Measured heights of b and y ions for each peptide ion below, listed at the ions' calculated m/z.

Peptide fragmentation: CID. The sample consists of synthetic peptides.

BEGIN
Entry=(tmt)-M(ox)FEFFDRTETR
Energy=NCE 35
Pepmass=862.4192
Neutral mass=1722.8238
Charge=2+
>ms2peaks
276.167 (int. 353) <y2>
405.209 (int. 39) <y3>
506.257 (int. 137) <y4>
600.786 (int. 20) <y9++>
653.317 (int. 118) <b3>
660.318 (int. 20) <b8++>
662.358 (int. 999) <y5>
674.320 (int. 20) <y10++>
724.840 (int. 39) <b9++>
775.363 (int. 98) <b10++>
777.385 (int. 20) <y6>
800.385 (int. 450) <b4>
947.453 (int. 20) <b5>
1062.480 (int. 666) <b6>
1071.522 (int. 176) <y8>
1218.582 (int. 39) <b7>
1347.633 (int. 39) <y10>
1448.672 (int. 548) <b9>
1549.719 (int. 39) <b10>
END

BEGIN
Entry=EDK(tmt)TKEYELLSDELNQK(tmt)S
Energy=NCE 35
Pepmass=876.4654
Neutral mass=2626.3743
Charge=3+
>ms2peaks
463.308 (int. 207) <y2>
474.272 (int. 207) <y6++>
480.764 (int. 34) <b6++>
562.295 (int. 172) <b7++>
575.301 (int. 34) <y8++>
591.366 (int. 138) <y3>
626.817 (int. 896) <b8++>
683.359 (int. 827) <b9++>
688.385 (int. 103) <y10++>
705.409 (int. 448) <y4>
739.901 (int. 896) <b10++>
783.417 (int. 310) <b11++>
818.493 (int. 379) <y5>
831.477 (int. 34) <b5>
834.438 (int. 34) <y12++>
840.930 (int. 999) <b12++>
905.451 (int. 586) <b13++>
947.536 (int. 344) <y6>
961.993 (int. 448) <b14++>
963.007 (int. 379) <y14++>
1019.015 (int. 172) <b15++>
1062.563 (int. 138) <y7>
1083.044 (int. 172) <b16++>
1149.595 (int. 310) <y8>
1252.626 (int. 69) <b8>
1262.679 (int. 69) <y9>
1375.763 (int. 69) <y10>
END

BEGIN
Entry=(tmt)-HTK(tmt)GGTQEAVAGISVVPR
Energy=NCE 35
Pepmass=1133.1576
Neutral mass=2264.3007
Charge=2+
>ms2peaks
367.229 (int. 250) <b1>
468.277 (int. 250) <b2>
734.420 (int. 250) <b10++>
769.938 (int. 250) <b11++>
798.483 (int. 250) <y8>
825.535 (int. 500) <b3>
854.991 (int. 333) <b13++>
882.556 (int. 333) <b4>
898.507 (int. 583) <b14++>
899.523 (int. 333) <y16++>
939.578 (int. 250) <b5>
948.041 (int. 166) <b15++>
950.047 (int. 500) <y17++>
968.589 (int. 500) <y10>
997.575 (int. 250) <b16++>
1040.625 (int. 83) <b6>
1046.102 (int. 749) <b17++>
1097.631 (int. 999) <y11>
1168.684 (int. 166) <b7>
1225.690 (int. 83) <y12>
1297.726 (int. 416) <b8>
1326.738 (int. 333) <y13>
1368.764 (int. 166) <b9>
1383.759 (int. 250) <y14>
1440.781 (int. 666) <y15>
1467.832 (int. 250) <b10>
1538.869 (int. 166) <b11>
1595.891 (int. 333) <b12>
1708.975 (int. 166) <b13>
1798.038 (int. 250) <y16>
1895.075 (int. 333) <b15>
1899.086 (int. 250) <y17>
1994.144 (int. 166) <b16>
END